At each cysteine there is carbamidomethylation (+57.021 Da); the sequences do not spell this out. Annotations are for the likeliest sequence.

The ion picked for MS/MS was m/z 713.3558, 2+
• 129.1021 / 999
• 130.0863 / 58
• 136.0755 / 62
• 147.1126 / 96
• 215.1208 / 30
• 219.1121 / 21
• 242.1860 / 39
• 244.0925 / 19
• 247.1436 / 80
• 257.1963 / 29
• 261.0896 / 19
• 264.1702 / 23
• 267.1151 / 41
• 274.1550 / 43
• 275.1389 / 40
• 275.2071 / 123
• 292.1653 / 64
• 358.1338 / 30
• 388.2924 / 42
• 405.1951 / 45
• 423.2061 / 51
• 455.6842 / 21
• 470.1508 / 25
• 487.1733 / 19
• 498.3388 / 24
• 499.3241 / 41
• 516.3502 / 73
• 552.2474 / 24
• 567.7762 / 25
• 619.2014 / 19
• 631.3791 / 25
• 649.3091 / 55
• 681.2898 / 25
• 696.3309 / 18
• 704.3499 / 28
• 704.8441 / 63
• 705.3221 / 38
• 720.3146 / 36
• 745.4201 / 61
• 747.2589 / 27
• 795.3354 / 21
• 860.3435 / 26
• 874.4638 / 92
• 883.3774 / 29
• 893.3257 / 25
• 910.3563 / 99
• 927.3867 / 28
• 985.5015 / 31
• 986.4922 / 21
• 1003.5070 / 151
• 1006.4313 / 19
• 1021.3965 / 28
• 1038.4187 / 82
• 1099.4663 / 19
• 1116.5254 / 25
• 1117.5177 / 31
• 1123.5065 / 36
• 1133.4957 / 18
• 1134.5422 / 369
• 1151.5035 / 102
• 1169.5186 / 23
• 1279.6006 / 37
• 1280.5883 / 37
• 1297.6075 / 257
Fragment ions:
  147.1126 y1
  275.2071 y2
  388.2924 y3
  516.3502 y4
  631.3791 y5
  745.4201 y6
  874.4638 y7
  1003.5070 y8
  1134.5422 y9
  567.7762 y9 2+
  1297.6075 y10
  649.3091 y10 2+
  292.1653 b2
  423.2061 b3
  552.2474 b4
  681.2898 b5
  795.3354 b6
  910.3563 b7
  455.6842 b7 2+
  1038.4187 b8
  1151.5035 b9
  1279.6006 b10
  129.1021 y1-H2O
  130.0863 y1-NH3
  257.1963 y2-H2O
  498.3388 y4-H2O
  499.3241 y4-NH3
  985.5015 y8-H2O
  1116.5254 y9-H2O
  1117.5177 y9-NH3
  1280.5883 y10-NH3
  274.1550 b2-H2O
  275.1389 b2-NH3
  405.1951 b3-H2O
  893.3257 b7-NH3
  1021.3965 b8-NH3
  1133.4957 b9-H2O
  264.1702 a2
  1123.5065 a9
  704.3499 precursor-H2O 2+
  704.8441 precursor-NH3 2+
  242.1860 internal LK
  244.0925 internal EN
  261.0896 internal ME
  358.1338 internal NDQ
  136.0755 imm. Y
Match: KYMEENDQLKK
Conf.: 99%
Calculated mass: 1424.6970 Da; Precursor error: +0.1 ppm; Backbone bonds with an ion: 10 of 10; From protein: B-cell receptor-associated protein 31 (Bcap31, Q61335); Protein positions: 149-159; Observed mass: 1424.697 Da; Residues the ladder does not order: none

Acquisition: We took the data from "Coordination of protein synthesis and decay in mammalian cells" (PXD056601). organism=Mus musculus. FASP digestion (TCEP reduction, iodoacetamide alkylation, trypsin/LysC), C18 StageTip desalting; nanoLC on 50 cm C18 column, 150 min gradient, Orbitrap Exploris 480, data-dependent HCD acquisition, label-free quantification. Digested with trypsin. For these measurements the instrument was Orbitrap Exploris 480 and fragmentation was done by HCD.